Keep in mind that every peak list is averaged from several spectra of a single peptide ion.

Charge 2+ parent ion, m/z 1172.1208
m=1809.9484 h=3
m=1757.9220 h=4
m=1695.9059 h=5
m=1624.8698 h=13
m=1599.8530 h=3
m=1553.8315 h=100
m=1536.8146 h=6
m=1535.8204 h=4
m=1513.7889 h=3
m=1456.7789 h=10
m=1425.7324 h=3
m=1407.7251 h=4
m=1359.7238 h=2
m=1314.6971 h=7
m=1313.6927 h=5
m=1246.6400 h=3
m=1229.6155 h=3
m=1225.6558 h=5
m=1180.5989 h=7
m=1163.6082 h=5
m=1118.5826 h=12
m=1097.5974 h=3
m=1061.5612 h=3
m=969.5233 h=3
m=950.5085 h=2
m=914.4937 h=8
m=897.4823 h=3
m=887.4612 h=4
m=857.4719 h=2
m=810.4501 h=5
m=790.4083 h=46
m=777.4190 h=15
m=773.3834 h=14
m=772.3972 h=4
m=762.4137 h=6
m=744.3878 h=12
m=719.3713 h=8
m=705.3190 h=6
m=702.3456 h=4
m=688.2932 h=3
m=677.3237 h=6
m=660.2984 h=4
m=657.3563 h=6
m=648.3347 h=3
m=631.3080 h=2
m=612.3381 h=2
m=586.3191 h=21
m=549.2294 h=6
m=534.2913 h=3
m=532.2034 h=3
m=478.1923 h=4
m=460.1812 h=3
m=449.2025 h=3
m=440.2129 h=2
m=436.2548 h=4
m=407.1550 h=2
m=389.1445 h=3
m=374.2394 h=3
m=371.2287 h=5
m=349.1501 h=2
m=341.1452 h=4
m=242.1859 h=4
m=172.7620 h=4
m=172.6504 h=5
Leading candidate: LKEYNAAPPLQGFGISAPDQVK, probability 99%
Modifications: none; Molecular formula: C107H167N27O32; Intensity explained: 81%; Protein match: Tryptophan synthase alpha chain (trpA, P0A877); Protein positions: 200-221; Order taken from the database: L1-K2, P18-D19, Q20-K22
Ions assigned:
mz,ion
242.1859,b2
341.1452,int(PDQ)
349.1501,int(YNA)
371.2287,b3
374.2394,y3
389.1445,int(EYN-H2O)
407.1550,int(EYN)
436.2548,int(PPLQ)
440.2129,int(PDQV)
478.1923,int(EYNA)
534.2913,b4
586.3191,y5
631.3080,b5-NH3
648.3347,b5
657.3563,y6
702.3456,b6-NH3
719.3713,b6
744.3878,y7
762.4137,a7
772.3972,b7-H2O
773.3834,b7-NH3
777.4190,y15^2
790.4083,b7
857.4719,y8
887.4612,b8
914.4937,y9
1061.5612,y10
1097.5974,b10
1118.5826,y11
1163.6082,prec-NH3^2
1225.6558,b11
1229.6155,y12-NH3
1246.6400,y12
1359.7238,y13
1456.7789,y14
1535.8204,y15-H2O
1536.8146,y15-NH3
1553.8315,y15
1599.8530,b15
1624.8698,y16
1695.9059,y17
1757.9220,b17
1809.9484,y18

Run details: Sample from Escherichia coli. Fragmentation used: HCD.